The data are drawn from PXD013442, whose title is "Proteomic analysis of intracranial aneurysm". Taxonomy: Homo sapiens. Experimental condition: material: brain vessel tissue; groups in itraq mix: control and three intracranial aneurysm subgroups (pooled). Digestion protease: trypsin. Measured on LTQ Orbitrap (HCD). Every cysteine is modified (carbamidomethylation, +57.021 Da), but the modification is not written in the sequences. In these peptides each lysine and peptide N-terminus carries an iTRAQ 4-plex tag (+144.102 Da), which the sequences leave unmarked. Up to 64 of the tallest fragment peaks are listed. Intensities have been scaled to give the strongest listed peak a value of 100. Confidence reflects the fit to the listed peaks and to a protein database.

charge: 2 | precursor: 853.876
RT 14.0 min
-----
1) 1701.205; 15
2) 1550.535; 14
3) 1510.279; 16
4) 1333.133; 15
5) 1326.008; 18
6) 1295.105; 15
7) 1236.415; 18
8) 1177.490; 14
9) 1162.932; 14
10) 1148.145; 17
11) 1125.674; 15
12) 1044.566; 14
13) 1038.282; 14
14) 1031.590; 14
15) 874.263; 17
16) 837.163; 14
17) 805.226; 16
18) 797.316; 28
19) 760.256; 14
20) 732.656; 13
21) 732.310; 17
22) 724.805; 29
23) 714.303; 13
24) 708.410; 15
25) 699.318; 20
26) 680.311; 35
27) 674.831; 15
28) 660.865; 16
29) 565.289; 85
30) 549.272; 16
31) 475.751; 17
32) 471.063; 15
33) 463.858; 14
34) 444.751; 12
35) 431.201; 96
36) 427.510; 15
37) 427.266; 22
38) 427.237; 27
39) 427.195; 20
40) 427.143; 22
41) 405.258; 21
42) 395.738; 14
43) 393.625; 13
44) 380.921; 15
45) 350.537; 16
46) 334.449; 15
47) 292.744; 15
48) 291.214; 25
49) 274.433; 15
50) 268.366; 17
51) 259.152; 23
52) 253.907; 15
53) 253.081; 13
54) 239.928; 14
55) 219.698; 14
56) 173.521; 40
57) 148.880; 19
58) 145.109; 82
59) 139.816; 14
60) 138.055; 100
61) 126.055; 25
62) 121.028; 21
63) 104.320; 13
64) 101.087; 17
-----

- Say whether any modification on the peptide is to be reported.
  Modifications to report: none.

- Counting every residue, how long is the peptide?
  Number of residues: 12.

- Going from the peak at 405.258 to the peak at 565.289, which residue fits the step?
  Gap of 160.031 observed, consistent with residue mass 160.031 for cysteine (C) with carbamidomethylation.

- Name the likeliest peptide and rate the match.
  NPCTDGTHDCNK (0.99)

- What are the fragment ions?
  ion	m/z
y_1 +K	291.214
y_2 +N	405.258
y_3 +C	565.289
y_4 +D	680.311
y_11++	724.805
b_1 +N	259.152
b_5	732.310
b_5-H2O	714.303
cleaved tag	145.109

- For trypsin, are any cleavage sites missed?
  There are none.

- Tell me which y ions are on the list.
  y1, y2, y3, y4 and y11.

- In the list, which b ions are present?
  b1 and b5.

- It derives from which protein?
  Thrombospondin-1 (THBS1, P07996), residues 648 to 659.